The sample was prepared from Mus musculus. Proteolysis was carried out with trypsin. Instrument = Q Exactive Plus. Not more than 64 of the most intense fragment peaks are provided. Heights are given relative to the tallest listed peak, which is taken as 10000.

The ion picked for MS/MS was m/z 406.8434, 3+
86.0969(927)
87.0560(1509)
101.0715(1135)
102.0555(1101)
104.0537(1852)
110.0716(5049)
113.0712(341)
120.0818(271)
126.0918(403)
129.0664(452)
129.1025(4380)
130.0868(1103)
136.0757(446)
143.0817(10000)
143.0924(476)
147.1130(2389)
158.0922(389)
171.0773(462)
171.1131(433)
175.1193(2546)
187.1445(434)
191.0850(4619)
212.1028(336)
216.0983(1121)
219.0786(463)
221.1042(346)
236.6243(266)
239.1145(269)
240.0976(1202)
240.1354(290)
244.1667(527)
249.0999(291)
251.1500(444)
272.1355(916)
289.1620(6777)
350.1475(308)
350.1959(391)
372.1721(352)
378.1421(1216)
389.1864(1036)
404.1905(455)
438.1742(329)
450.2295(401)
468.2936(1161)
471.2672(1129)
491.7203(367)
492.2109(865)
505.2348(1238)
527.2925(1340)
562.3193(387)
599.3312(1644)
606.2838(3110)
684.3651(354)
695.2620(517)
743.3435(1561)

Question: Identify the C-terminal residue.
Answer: R, arginine.

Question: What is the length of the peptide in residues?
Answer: Peptide length = 10 residues.

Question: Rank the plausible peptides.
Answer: SMQEHTTDNR, 99%

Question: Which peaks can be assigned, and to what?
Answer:
289.1620 y2
110.0716 H immonium
191.0850 a2
606.2838 y5
175.1193 y1
104.0537 M immonium
743.3435 y6
87.0560 N immonium
505.2348 y4
101.0715 Q immonium
102.0555 E immonium
272.1355 y2-NH3
492.2109 y8-NH3++
219.0786 b2
404.1905 y3
158.0922 y1-NH3
491.7203 y8-H2O++
372.1721 y6++
221.1042 HT-H2O internal
239.1145 HT internal

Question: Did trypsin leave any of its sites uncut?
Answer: None were missed.